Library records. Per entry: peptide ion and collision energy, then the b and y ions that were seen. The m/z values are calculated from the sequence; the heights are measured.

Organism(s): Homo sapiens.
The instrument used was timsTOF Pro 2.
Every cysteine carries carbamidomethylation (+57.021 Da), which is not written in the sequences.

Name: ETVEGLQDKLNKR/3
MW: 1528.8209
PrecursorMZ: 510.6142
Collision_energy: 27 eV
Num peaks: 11
231.098 34 b2
507.806 23 y8(2+)
530.341 11 y4
536.317 100 y9(2+)
600.838 59 y10(2+)
629.314 30 b6
650.373 18 y11(2+)
658.436 21 y5
700.896 28 y12(2+)
773.463 30 y6
901.521 10 y7

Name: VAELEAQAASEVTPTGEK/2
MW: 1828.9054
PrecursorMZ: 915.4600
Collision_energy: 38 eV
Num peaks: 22
300.155 56 b3
333.177 50 y3
413.239 38 b4
531.277 100 y5
542.282 79 b5
613.319 8 b6
632.325 87 y6
731.393 33 y7
741.378 36 b7
812.415 39 b8
860.436 37 y8
883.452 45 b9
947.468 49 y9
970.484 29 b10
1018.505 50 y10
1089.542 33 y11
1099.527 20 b11
1198.595 15 b12
1217.601 34 y12
1288.638 74 y13
1299.643 6 b13
1417.681 31 y14

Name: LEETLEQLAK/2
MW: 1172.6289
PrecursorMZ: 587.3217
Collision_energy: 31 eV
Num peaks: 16
218.150 8 y2
243.134 26 b2
331.234 4 y3
372.177 15 b3
459.293 20 y4
473.224 16 b4
586.308 13 b5
588.335 27 y5
701.419 29 y6
715.351 7 b6
802.467 19 y7
843.409 12 b7
931.509 100 y8
956.494 6 b8
1027.531 1 b9
1060.552 12 y9

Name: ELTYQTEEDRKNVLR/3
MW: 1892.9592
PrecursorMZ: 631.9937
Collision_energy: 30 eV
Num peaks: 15
315.208 22 y5(2+)
344.182 10 b3
393.259 37 y6(2+)
450.772 38 y7(2+)
579.815 45 y9(2+)
629.409 15 y5
630.339 100 y10(2+)
633.286 23 b10(2+)
635.304 13 b5
694.368 94 y11(2+)
697.333 15 b11(2+)
775.900 79 y12(2+)
826.424 52 y13(2+)
882.966 35 y14(2+)
900.537 12 y7

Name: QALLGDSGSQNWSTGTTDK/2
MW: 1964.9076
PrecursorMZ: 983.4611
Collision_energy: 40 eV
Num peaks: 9
200.103 100 b2
313.187 80 b3
426.271 26 b4
598.320 40 b6
622.304 49 y6
685.352 58 b7
709.336 32 y7
1224.549 52 y11
1344.618 25 b13